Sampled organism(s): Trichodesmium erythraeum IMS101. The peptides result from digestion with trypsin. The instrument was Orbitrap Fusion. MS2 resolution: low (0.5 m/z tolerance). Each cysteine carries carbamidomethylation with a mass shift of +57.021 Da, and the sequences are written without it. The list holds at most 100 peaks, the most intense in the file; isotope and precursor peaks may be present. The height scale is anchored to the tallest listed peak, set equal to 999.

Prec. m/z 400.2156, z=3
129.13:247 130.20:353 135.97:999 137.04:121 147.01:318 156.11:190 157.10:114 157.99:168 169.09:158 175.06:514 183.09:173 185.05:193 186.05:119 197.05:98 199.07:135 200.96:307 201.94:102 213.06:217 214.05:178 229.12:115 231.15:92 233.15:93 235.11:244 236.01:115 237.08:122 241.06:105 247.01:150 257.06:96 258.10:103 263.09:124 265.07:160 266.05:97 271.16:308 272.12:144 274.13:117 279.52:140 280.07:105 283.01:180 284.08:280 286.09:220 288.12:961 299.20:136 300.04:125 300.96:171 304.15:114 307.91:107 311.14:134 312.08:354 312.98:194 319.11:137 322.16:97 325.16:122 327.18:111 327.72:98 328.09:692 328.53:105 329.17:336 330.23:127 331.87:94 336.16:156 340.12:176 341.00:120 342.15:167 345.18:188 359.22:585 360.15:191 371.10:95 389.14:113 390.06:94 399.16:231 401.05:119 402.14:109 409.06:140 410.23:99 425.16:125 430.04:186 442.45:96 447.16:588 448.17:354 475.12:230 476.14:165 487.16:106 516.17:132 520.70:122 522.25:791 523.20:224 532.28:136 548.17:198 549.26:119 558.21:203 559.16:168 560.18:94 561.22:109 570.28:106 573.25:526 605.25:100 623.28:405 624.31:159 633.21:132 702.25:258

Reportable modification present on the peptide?
No, none.

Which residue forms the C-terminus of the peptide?
Arginine, R.

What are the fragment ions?
| m/z | ion |
|---|---|
| 175.06 | y1 +R |
| 288.12 | y2 +I |
| 359.22 | y3 +A |
| 522.25 | y4 +Y |
| 623.28 | y5 +T |
| 312.08 | y5^2+ |
| 328.09 | b3 +RGN |
| 475.12 | b4 +F |
| 197.05 | b2-NH3 |
| 447.16 | b8-H2O^2+ or a4 |
| 135.97 | Y immonium |
| 360.15 | y3 M+1 |
| 523.20 | y4 M+1 |
| 624.31 | y5 M+1 |

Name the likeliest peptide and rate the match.
1. RGNFTTYAIR [secure]

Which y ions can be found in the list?
y1, y2, y3, y4 and y5.